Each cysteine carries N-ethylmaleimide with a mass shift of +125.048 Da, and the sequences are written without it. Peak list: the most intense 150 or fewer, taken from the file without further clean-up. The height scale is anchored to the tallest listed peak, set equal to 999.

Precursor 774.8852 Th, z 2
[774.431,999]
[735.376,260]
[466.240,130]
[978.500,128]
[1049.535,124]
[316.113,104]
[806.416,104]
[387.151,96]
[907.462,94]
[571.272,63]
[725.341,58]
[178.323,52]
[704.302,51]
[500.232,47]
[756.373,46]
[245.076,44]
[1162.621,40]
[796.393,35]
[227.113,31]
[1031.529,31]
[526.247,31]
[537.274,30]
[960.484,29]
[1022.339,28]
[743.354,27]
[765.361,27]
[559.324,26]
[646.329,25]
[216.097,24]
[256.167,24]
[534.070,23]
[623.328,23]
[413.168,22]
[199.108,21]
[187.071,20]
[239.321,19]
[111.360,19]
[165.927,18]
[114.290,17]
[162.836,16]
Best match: DEAALAATAPTAPAAHA [very strong]
Molecular formula: C66H105N19O24
Theoretical neutral mass: 1547.7580 Da
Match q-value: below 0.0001
Neutral mass: 1547.756 Da
Peptide ends: one end was not made by the enzyme
Order not shown by the fragments: D1-E2, P10-T11, P13-A15, H16-A17
Assigned peaks: internal PT = 199.11; y2 = 227.11; b2 = 245.08; internal AAL = 256.17; b3 = 316.11; b4 = 387.15; y5 = 466.24; b5 = 500.23; y6 = 537.27; b6 = 571.27; b8-H2O = 725.34; y8 = 735.38; b8 = 743.35; y9 = 806.42; y10 = 907.46; y11-H2O = 960.48; y11 = 978.50; y12-H2O = 1031.53; y12 = 1049.54; y13 = 1162.62

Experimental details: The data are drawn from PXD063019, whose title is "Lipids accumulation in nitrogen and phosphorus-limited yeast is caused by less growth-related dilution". Species in the dataset: Yarrowia lipolytica and Rhodotorula toruloides. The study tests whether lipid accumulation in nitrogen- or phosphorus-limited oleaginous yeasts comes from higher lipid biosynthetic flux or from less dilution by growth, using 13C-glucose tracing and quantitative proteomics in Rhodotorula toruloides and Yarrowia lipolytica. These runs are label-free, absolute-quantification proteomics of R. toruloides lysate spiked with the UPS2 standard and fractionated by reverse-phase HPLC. The sample: strain: IFO0880; material: cells; method: label-free data-dependent acquisition, Orbitrap Fusion Lumos. enzyme=trypsin. MS2 fragmentation method: HCD.